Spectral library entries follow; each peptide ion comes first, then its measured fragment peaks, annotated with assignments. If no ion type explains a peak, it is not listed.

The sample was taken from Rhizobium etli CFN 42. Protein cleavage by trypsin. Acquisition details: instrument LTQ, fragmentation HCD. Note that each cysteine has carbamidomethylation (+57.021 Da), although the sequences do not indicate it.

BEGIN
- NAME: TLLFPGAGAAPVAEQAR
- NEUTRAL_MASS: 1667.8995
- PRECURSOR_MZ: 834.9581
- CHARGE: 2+
(120.082 6) (Imm-F)
(155.082 3) (internal-PG)
(175.120 10) (y1)
(187.145 11) (a2)
(215.140 33) (b2)
(226.120 8) (internal-PGA)
(233.166 12) (internal-LF-CO)
(261.161 5) (internal-LF)
(283.141 3) (internal-PGAG)
(328.225 29) (b3)
(354.180 4) (internal-PGAGA)
(425.216 10) (internal-PGAGAA)
(597.817 27) (y13²⁺)
(671.354 9) (y14²⁺)
(770.418 29) (y7)
(841.455 11) (y8)
(912.495 4) (y9)
(969.516 19) (y10)
(1040.551 6) (y11)
(1097.571 15) (y12)
(1194.628 100) (y13)
(1341.700 6) (y14)
END
Certainty: 99%

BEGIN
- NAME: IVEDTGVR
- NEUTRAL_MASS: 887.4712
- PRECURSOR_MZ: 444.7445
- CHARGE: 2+
(158.093 2) (y1-NH3)
(159.077 1) (internal-TG)
(175.120 16) (y1)
(185.166 63) (a2)
(201.124 4) (internal-VE-CO)
(213.161 15) (b2)
(229.119 3) (internal-VE)
(257.162 1) (y2-NH3)
(274.188 1) (y2)
(314.184 2) (y3-NH3)
(331.210 4) (y3)
(415.232 2) (y4-NH3)
(432.258 40) (y4)
(547.286 20) (y5)
(658.318 10) (y6-H2O)
(659.303 3) (y6-NH3)
(676.329 100) (y6)
(757.386 1) (y7-H2O)
(775.398 39) (y7)
END
Certainty: 99%